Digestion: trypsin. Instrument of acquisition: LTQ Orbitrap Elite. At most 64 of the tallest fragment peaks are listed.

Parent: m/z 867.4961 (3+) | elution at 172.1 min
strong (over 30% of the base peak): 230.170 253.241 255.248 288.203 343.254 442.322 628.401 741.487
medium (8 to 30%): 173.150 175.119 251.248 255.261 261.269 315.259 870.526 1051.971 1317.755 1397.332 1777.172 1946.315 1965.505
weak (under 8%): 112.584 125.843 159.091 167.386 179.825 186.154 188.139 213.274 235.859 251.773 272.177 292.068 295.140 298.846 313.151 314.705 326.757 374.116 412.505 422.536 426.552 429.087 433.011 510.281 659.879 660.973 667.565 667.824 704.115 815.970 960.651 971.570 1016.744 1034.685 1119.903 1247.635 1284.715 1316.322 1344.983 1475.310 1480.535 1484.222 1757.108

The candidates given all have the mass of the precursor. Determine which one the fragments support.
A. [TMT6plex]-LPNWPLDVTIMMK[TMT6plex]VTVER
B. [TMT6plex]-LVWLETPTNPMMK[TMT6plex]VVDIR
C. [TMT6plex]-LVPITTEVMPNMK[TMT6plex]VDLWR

[TMT6plex]-LVWLETPTNPMMK[TMT6plex]VVDIR, option B. Matched b and y ions: 2 for A, 9 for B and 3 for C.

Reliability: high
Fragment matches: 288.203 y2+ | 230.170 cleaved tag | 343.254 b1+ | 442.322 b2+ | 628.401 b3+ | 741.487 b4+ | 870.526 b5+ | 175.119 y1+ | 315.259 a1+ | 1317.755 y9+ | 313.151 int PTN | 971.570 b6+ | 295.140 int PTN-H2O | 159.091 imm W